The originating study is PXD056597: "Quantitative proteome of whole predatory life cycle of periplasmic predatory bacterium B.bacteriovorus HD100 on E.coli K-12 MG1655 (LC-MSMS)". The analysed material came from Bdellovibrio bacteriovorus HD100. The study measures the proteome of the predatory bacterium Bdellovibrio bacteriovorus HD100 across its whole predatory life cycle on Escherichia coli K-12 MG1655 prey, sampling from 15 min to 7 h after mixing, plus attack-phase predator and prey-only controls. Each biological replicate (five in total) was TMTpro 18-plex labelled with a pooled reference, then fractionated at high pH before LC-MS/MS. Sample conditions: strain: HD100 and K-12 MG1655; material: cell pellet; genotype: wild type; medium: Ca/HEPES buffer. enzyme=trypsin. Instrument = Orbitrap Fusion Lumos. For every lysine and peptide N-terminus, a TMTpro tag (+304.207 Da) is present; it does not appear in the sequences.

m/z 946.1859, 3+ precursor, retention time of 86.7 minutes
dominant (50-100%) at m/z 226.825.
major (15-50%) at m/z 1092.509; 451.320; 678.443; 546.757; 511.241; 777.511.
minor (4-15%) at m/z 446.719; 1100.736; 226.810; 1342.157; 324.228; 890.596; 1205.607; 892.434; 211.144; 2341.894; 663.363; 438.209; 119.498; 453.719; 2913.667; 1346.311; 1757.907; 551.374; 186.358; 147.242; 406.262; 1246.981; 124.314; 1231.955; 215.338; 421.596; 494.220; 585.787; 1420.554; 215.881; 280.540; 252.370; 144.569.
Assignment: TEQNDEAIDSSELPLIVNLK [0.99]
Formula: C111[13C]14H208N26[15N]4O43; Theoretical neutral mass: 2835.5363 Da; Error: -0.1 ppm; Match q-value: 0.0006; Species: Bdellovibrio bacteriovorus; Measured neutral mass: 2835.536 Da
Matched peaks:
324.228 int LPL
406.262 b1
451.320 y1
663.363 b3
678.443 y3
777.511 y4
890.596 y5
892.434 b5
1092.509 b7
1100.736 y7
1205.607 b8